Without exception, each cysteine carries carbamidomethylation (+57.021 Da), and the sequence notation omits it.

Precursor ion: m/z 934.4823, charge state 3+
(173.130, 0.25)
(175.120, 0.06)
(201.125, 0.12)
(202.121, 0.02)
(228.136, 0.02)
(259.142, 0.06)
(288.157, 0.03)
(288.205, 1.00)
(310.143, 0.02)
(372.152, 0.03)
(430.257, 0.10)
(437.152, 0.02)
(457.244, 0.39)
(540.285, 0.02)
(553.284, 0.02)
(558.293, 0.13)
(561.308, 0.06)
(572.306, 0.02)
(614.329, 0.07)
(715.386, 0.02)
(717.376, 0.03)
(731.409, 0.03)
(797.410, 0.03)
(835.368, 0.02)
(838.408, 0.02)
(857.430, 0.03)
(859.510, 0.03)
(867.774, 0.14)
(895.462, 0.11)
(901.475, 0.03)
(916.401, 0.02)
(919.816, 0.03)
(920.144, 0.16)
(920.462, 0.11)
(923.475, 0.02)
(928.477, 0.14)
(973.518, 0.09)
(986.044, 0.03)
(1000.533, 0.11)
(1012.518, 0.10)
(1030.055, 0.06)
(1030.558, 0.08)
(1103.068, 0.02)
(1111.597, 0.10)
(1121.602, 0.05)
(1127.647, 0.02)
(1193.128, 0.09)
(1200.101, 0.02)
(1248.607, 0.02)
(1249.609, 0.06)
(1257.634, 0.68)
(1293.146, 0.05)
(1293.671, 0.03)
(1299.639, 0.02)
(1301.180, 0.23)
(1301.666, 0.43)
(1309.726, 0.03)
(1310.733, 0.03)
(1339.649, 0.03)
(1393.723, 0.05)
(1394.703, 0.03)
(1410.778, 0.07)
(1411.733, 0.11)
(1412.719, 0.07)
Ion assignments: 175.120: y(1), 288.205: y(2), 202.121: y(3)++, 731.409: y(6), 859.510: y(7), 430.257: y(7)++, 1121.602: y(9), 561.308: y(9)++, 797.410: y(13)++, 895.462: y(15)++, 973.518: y(16)++, 1030.055: y(17)++, 1111.597: y(18)++, 1193.128: y(19)++, 1301.180: y(21)++, 867.774: y(21)+++, 201.125: b(2), 288.157: b(3), 1012.518: b(8), 1200.101: b(20)++, 1257.634: b(21)++, 1103.068: y(18)-NH3++, 838.408: b(7)-H2O, 1248.607: b(21)-H2O++, 173.130: a(2), 928.477: prec-H2O+++, 540.285: int(PVSQQ), 1030.558: y(17)++ 13C
Ranking:
1. TVSEYYLRPVSQQEFDKNTLDLR: 99%
Modifications: none
Chemical formula: C124H193N33O41
Precursor error: +7.8 ppm
Protein match: G-patch domain and KOW motifs-containing protein (GPKOW, Q92917)
Location: 283-305
Taxon: Homo sapiens
Observed mass: 2800.425 Da
Stretches of unproven order: T1-V2, P9-V10, S11-E14, F15-D16, N18-L20

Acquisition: Organism of origin: Homo sapiens. Method used for fragmentation: HCD.